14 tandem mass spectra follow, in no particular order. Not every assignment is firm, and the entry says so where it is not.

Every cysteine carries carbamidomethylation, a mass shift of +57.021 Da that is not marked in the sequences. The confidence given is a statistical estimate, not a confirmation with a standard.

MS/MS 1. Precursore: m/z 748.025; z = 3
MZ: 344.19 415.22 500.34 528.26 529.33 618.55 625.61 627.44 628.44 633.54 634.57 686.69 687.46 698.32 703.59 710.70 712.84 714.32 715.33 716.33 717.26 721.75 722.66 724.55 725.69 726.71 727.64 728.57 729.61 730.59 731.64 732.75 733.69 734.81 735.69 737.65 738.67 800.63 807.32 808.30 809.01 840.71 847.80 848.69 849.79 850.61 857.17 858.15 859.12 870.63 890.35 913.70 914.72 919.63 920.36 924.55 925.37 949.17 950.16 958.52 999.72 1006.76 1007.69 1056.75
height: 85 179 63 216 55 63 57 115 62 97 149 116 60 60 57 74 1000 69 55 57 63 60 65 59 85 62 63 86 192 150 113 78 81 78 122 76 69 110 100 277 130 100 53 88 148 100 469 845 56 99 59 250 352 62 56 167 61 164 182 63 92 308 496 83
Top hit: DLDAIVNEPLH[+15.9949]YDWEQLR
Match probability: 0.25
Runners-up: DLDAIVNEP[+15.9949]LHYDWEQLR 0.25; DLDAIVNEPLHYDW[+15.9949]EQLR 0.15; anything else 0.35
Explained peaks under the best match: 808.30 [y12(2+)], 858.15 [y13(2+)], 914.72 [y14(2+)], 950.16 [y15(2+)], 1007.69 [y16(2+)], 344.19 [b3], 415.22 [b4], 528.26 [b5], 627.44 [b6], 870.63 [b8], 849.79 [b14(2+)], 529.33 [b5 isotope], 628.44 [b6 isotope]

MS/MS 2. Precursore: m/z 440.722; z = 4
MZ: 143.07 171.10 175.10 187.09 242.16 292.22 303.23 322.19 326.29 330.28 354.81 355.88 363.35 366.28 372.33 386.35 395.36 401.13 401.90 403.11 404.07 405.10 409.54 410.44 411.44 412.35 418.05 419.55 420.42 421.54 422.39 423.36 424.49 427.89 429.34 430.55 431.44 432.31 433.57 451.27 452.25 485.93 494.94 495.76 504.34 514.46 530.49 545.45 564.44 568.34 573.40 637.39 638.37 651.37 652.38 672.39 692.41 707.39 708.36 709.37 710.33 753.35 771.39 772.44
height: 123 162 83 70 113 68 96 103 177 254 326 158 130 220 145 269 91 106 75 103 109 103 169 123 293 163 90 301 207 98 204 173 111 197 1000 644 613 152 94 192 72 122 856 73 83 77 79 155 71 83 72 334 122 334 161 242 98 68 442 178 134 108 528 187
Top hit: VASLEGDVLGSYQHGAR at M+1
Match probability: 0.99
Explained intensity: 24% | Residues whose order the peaks leave open: V1-A2, S3-D7, L9-Y12, Q13-H14, G15-A16
Explained peaks: 175.10 [y1], 303.23 [y3], 568.34 [y5], 494.94 [y9(2+)], 530.49 [y15(3+)], 171.10 [b2], 672.39 [b7], 771.39 [b8], 386.35 [b8(2+)], 651.37 [b13-18(2+)], 143.07 [a2], 772.44 [b8 isotope]

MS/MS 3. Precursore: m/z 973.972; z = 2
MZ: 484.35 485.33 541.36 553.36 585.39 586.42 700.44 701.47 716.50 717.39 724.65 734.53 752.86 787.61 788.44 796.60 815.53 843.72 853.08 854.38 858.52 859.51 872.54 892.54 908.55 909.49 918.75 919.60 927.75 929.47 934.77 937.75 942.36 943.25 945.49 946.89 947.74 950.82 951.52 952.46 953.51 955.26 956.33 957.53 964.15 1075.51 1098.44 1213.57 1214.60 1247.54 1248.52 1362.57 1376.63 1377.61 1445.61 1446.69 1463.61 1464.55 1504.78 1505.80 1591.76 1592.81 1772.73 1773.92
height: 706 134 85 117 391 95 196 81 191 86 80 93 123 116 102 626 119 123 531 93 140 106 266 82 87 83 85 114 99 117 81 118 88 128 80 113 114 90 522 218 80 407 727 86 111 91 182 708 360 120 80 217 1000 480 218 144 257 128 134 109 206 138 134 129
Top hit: ELLSQYDFPGD[-18.0106]DTPIVR
Match probability: 0.55
Runners-up: ELLSQYD[-18.0106]FPGDDTPIVR 0.10; ELLSQYDFPGDD[-18.0106]TPIVR 0.05; anything else 0.30
Explained peaks under the best match: 484.35 [y4], 585.39 [y5], 700.44 [y6], 854.38 [y8], 951.52 [y9], 1098.44 [y10], 1213.57 [y11], 1376.63 [y12], 1504.78 [y13], 752.86 [y13(2+)], 1591.76 [y14], 796.60 [y14(2+)], 853.08 [y15(2+)], 1247.54 [b11], 1362.57 [b12], 1463.61 [b13], 1772.73 [b16], 553.36 [b5-18], 1075.51 [b9-18], 1445.61 [b13-18], 485.33 [y4 isotope], 586.42 [y5 isotope], 701.47 [y6 isotope], 952.46 [y9 isotope], 1214.60 [y11 isotope], 1248.52 [b11 isotope], 1377.61 [y12 isotope], 1446.69 [b13-18 isotope], 1464.55 [b13 isotope], 1505.80 [y13 isotope], 1592.81 [y14 isotope], 1773.92 [b16 isotope]

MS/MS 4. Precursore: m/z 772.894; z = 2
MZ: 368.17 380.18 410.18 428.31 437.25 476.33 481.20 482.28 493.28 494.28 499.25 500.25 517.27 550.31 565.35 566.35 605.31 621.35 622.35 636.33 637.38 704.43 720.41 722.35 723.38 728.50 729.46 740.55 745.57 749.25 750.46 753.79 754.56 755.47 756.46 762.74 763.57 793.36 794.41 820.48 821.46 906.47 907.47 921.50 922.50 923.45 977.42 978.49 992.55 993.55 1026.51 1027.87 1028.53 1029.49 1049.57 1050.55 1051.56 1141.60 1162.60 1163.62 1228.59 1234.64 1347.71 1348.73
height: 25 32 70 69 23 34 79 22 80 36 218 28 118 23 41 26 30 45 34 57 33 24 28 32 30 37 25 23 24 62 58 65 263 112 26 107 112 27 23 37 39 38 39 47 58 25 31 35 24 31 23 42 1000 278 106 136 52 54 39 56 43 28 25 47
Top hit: SSAASIPLNVEAQ[+0.9840]TR
Match probability: 0.95
Explained intensity: 44% | Residues whose order the peaks leave open: S1-A4, P7-N9, A12-R15
Explained peaks: 476.33 [y4], 605.31 [y5], 704.43 [y6], 1028.53 [y9], 1141.60 [y10], 1228.59 [y11], 517.27 [b6], 499.25 [b6-18], 922.50 [b10-18], 763.57 [parent-18(2+)], 500.25 [b6-18 isotope], 1029.49 [y9 isotope]

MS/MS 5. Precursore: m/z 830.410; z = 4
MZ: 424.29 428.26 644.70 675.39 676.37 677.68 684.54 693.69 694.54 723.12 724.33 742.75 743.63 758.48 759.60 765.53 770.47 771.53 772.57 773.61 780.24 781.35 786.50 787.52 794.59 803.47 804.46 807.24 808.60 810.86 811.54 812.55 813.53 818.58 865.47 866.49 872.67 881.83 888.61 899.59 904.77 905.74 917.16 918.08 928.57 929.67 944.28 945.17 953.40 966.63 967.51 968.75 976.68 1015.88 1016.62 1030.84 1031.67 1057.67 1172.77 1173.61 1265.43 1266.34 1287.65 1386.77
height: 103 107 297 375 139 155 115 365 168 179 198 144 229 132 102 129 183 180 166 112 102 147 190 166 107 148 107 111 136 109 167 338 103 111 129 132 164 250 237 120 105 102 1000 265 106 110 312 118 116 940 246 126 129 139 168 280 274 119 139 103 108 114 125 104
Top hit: LLTSPVLYN[+0.9840]GDLVVGDSEGYLHWINVDDGR at M+1
Match probability: 0.90
Explained intensity: 30% | Residues whose order the peaks leave open: L1-L7, Y8-L12, D16-H22, W23-I24, N25-R30
Explained peaks: 675.39 [y6], 888.61 [y15(2+)], 917.16 [y16(2+)], 966.63 [y17(2+)], 1015.88 [y18(2+)], 724.33 [b7], 1287.65 [b12], 1386.77 [b13], 1172.77 [b22(2+)], 770.47 [y7-18], 676.37 [y6 isotope]

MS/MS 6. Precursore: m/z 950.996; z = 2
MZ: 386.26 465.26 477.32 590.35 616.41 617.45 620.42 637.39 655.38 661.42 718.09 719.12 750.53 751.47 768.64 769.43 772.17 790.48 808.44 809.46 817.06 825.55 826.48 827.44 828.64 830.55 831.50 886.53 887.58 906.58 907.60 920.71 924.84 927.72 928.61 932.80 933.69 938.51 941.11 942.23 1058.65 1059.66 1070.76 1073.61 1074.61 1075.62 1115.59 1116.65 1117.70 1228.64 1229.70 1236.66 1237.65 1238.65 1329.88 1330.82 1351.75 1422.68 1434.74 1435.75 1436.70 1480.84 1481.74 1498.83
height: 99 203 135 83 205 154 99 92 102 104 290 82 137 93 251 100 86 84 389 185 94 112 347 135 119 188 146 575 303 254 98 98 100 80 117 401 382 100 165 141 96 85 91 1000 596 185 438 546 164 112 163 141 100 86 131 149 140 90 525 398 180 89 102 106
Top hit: Q[+0.9840]INSQTLGLDTLNVQQK
Match probability: 0.30
Runners-up: QIN[+0.9840]SQTLGLDTLNVQQK 0.25; QINSQTLGLDTLN[+0.9840]VQQK 0.20; QINSQ[+0.9840]TLGLDTLNVQQK 0.15
Explained peaks under the best match: 616.41 [y5], 830.55 [y7], 1058.65 [y9], 1115.59 [y10], 1228.64 [y11], 1329.88 [y12], 886.53 [y16(2+)], 1498.83 [b14], 386.26 [y3-17], 655.38 [b6-18], 825.55 [b8-18], 826.48 [b8-17], 938.51 [b9-18], 1480.84 [b14-18], 1481.74 [b14-17], 928.61 [y8-17 or a9], 827.44 [b8-17 isotope]

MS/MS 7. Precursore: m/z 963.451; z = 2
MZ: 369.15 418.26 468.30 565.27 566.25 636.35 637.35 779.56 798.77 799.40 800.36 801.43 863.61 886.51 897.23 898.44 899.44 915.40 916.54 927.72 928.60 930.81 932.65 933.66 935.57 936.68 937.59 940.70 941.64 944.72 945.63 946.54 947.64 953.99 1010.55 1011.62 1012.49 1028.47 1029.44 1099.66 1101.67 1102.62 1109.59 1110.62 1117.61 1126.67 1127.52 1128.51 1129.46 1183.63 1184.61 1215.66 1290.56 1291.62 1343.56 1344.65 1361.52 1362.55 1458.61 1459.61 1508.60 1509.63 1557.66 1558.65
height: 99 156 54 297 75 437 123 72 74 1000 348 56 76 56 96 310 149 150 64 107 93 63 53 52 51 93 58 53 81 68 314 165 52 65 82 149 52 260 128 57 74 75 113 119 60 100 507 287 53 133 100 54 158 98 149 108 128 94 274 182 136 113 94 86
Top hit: [+42.0106]-LNVVDCGDLVYAFGDAR
Match probability: 0.85
Runners-up: anything else 0.15
Explained intensity: 70% | Residues whose order the peaks leave open: L1-V3, G14-R17
Explained peaks: 418.26 [y4], 636.35 [y6], 799.40 [y7], 898.44 [y8], 1011.62 [y9], 1126.67 [y10], 1183.63 [y11], 1343.56 [y12], 1458.61 [y13], 1557.66 [y14], 779.56 [y14(2+)], 369.15 [b3], 468.30 [b4], 915.40 [b8], 1028.47 [b9], 1127.52 [b10], 1290.56 [b11], 1361.52 [b12], 1508.60 [b13], 1010.55 [b9-18], 565.27 [y5 or b5-18], 1109.59 [b10-18 or y10-17], 637.35 [y6 isotope], 899.44 [y8 isotope], 916.54 [b8 isotope], 1012.49 [y9 isotope], 1029.44 [b9 isotope], 1128.51 [b10 isotope], 1184.61 [y11 isotope], 1291.62 [b11 isotope], 1362.55 [b12 isotope], 1459.61 [y13 isotope], 1509.63 [b13 isotope], 1558.65 [y14 isotope]

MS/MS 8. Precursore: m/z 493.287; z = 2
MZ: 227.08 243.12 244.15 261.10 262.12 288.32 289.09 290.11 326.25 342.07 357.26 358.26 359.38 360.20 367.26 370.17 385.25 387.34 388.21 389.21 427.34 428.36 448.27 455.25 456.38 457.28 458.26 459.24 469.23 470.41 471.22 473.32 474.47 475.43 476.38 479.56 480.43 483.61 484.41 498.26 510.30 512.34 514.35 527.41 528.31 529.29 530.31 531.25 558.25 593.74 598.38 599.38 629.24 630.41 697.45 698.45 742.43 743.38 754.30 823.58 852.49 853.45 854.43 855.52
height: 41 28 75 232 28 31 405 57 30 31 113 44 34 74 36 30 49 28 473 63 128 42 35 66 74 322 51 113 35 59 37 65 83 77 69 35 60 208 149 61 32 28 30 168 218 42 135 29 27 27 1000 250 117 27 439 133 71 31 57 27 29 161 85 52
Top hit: [+26.0157]-DFVAAVLPK
Match probability: 0.80
Runners-up: anything else 0.20
Explained peaks: 244.15 [y2], 357.26 [y3], 456.38 [y4], 527.41 [y5], 598.38 [y6], 697.45 [y7], 289.09 [b2], 388.21 [b3], 459.24 [b4], 530.31 [b5], 629.24 [b6], 742.43 [b7], 510.30 [y5-17], 370.17 [b3-18], 512.34 [b5-18], 261.10 [a2], 360.20 [a3], 389.21 [b3 isotope], 531.25 [b5 isotope], 599.38 [y6 isotope], 630.41 [b6 isotope], 698.45 [y7 isotope], 743.38 [b7 isotope]

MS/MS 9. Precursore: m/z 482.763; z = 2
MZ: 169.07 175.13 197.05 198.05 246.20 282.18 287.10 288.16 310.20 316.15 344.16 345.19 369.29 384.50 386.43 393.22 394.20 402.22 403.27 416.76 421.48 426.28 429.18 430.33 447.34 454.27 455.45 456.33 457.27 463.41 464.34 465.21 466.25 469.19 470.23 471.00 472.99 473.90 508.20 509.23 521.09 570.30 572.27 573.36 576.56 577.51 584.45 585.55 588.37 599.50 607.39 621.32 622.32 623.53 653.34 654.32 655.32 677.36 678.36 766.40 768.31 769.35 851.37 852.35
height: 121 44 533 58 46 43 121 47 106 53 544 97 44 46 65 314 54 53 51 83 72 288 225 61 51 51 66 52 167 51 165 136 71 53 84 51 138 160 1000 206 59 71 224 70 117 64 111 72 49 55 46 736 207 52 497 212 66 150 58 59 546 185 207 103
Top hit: no peptide assigned

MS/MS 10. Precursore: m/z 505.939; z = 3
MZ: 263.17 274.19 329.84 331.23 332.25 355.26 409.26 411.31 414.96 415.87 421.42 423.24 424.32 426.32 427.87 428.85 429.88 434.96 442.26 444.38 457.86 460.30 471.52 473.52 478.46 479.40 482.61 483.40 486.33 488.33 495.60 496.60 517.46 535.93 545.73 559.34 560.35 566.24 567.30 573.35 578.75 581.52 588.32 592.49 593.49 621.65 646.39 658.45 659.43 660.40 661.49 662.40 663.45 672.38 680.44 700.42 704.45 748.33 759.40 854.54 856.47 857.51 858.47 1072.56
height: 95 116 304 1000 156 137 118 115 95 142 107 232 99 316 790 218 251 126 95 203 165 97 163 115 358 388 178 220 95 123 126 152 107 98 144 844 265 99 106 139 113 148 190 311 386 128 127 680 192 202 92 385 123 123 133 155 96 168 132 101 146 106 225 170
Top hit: unknown

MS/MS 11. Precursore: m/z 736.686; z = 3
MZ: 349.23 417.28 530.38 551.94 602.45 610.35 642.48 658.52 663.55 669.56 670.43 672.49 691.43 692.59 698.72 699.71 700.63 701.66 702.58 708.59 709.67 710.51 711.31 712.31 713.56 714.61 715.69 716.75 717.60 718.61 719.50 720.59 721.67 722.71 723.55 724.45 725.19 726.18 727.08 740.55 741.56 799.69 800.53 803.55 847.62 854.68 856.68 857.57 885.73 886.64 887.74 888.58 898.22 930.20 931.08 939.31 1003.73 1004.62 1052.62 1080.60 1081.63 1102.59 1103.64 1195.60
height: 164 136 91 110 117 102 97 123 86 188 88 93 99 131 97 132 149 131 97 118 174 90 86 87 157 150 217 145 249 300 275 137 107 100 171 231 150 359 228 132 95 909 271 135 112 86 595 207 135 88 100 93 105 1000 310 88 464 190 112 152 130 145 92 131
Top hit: NSFFNPANYEQHGVGLASVR at M+1
Match probability: 0.60
Runners-up: NSFFNPAN[+0.9840]YEQHGVGLASVR 0.15; NSFFNPANYEQ[+0.9840]HGVGLASVR 0.05; anything else 0.20
Explained peaks under the best match: 602.45 [y6], 658.52 [y12(2+)], 715.69 [y13(2+)], 799.69 [y15(2+)], 856.68 [y16(2+)], 930.20 [y17(2+)], 1003.73 [y18(2+)], 349.23 [b3], 610.35 [b5], 803.55 [b14(2+)]

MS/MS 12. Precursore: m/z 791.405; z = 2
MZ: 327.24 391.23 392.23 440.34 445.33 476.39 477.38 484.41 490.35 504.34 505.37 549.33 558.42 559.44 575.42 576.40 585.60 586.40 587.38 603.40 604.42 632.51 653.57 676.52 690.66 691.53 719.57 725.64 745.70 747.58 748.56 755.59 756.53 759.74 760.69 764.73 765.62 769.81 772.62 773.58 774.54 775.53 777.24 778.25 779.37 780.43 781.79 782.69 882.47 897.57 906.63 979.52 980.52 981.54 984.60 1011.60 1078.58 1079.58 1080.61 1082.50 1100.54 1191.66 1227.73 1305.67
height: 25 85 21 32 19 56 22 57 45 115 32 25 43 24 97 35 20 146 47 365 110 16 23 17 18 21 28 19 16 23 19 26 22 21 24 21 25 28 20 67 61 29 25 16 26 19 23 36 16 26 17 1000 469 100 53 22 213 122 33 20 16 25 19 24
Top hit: LYNIVPYGIDE[+14.0157]SGK
Match probability: 0.65
Runners-up: LYNIVPYGID[+14.0157]ESGK 0.15; anything else 0.20
Explained peaks under the best match: 549.33 [y5], 979.52 [y9], 490.35 [y9(2+)], 1078.58 [y10], 1191.66 [y11], 1305.67 [y12], 653.57 [y12(2+)], 391.23 [b3], 504.34 [b4], 603.40 [b5], 586.40 [b5-17], 476.39 [a4], 575.42 [a5], 392.23 [b3 isotope], 505.37 [b4 isotope], 587.38 [b5-17 isotope], 604.42 [b5 isotope], 980.52 [y9 isotope], 1079.58 [y10 isotope]

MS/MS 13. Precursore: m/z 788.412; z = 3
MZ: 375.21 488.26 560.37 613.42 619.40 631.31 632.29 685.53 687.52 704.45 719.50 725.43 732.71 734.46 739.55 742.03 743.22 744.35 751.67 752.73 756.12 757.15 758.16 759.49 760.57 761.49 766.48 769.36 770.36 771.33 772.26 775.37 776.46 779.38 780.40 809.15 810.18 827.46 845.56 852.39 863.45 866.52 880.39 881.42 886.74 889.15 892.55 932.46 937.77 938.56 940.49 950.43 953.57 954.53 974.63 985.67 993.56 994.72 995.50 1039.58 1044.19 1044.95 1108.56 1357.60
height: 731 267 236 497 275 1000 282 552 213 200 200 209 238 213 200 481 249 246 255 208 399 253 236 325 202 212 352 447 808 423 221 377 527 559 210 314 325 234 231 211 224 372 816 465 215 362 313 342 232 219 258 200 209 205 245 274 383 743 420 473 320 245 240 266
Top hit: M[+15.9949]SPVTVPVLVCGLLTCMLVEK at M+1
Match probability: 0.60
Runners-up: MSP[+15.9949]VTVPVLVCGLLTCMLVEK at M+1 0.40
Explained peaks under the best match: 375.21 [y3], 488.26 [y4], 619.40 [y5], 779.38 [y6], 880.39 [y7], 993.56 [y8], 866.52 [y15(2+)], 631.31 [b6], 827.46 [b8], 940.49 [b9], 1039.58 [b10], 685.53 [b13(2+)], 742.03 [b14(2+)], 994.72 [b18(2+)], 1044.19 [b19(2+)], 985.67 [b18-18(2+)], 863.45 [b16-18(2+) or y7-17], 1108.56 [b20(2+) or y20(2+)], 632.29 [b6 isotope], 780.40 [y6 isotope], 881.42 [y7 isotope]

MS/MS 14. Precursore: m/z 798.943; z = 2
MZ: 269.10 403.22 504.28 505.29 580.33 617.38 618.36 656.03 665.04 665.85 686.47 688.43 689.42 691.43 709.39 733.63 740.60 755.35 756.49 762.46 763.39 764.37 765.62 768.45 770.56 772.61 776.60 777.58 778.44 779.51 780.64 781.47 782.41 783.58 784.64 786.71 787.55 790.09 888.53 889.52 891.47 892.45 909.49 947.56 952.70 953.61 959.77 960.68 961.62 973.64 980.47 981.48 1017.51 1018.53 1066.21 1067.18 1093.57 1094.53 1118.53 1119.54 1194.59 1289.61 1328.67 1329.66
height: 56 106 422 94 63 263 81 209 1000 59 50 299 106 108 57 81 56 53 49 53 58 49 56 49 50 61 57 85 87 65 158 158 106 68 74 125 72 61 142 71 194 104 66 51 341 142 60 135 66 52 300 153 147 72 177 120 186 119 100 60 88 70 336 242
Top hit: [+26.0157]-ELPLTESLALTIDR
Match probability: 0.85
Runners-up: anything else 0.15
Explained intensity: 66% | Residues whose order the peaks leave open: E1-L2, P3-L4, S7-L8, I12-R14
Explained peaks: 403.22 [y3], 504.28 [y4], 617.38 [y5], 688.43 [y6], 888.53 [y8], 1017.51 [y9], 1118.53 [y10], 1328.67 [y12], 665.04 [y12(2+)], 269.10 [b2], 580.33 [b5], 709.39 [b6], 909.49 [b8], 980.47 [b9], 1093.57 [b10], 1194.59 [b11], 656.03 [y12-18(2+)], 691.43 [b6-18], 778.44 [b7-18], 891.47 [b8-18], 768.45 [a7], 790.09 [parent-18(2+)], 505.29 [y4 isotope], 618.36 [y5 isotope], 689.42 [y6 isotope], 889.52 [y8 isotope], 892.45 [b8-18 isotope], 981.48 [b9 isotope], 1018.53 [y9 isotope], 1094.53 [b10 isotope], 1119.54 [y10 isotope], 1329.66 [y12 isotope]

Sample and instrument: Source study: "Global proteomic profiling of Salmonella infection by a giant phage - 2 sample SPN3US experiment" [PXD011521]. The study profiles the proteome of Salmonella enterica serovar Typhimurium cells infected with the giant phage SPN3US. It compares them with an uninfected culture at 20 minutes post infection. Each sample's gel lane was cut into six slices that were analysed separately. Enzyme used for proteolysis: trypsin. Run on LTQ Orbitrap Velos. Fragments were measured at unit resolution, so match them within 0.5 m/z.